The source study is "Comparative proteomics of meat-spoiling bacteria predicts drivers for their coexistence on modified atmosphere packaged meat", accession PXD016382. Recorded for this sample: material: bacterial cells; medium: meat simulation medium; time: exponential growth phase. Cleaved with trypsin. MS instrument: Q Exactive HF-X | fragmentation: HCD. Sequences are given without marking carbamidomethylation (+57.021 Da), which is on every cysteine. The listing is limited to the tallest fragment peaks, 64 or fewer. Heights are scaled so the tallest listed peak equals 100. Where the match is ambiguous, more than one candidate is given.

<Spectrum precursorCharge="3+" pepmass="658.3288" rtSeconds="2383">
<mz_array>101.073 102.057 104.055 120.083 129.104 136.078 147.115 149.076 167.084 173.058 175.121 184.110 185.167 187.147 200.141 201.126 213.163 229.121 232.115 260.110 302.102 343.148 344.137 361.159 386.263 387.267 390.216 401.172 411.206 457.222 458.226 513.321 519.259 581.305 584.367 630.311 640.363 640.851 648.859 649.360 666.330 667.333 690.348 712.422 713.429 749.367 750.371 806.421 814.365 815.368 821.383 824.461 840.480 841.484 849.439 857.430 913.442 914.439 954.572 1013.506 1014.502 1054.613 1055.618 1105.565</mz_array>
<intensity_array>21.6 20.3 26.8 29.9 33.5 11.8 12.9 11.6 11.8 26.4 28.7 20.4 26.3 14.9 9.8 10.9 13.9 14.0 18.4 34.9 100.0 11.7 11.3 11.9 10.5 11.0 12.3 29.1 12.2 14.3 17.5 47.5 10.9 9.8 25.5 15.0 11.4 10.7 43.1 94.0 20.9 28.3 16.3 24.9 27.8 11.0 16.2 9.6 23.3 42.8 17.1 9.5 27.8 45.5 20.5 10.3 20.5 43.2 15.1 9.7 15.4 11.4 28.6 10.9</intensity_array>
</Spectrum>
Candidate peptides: no peptide assigned
Measured neutral mass: 1971.965 Da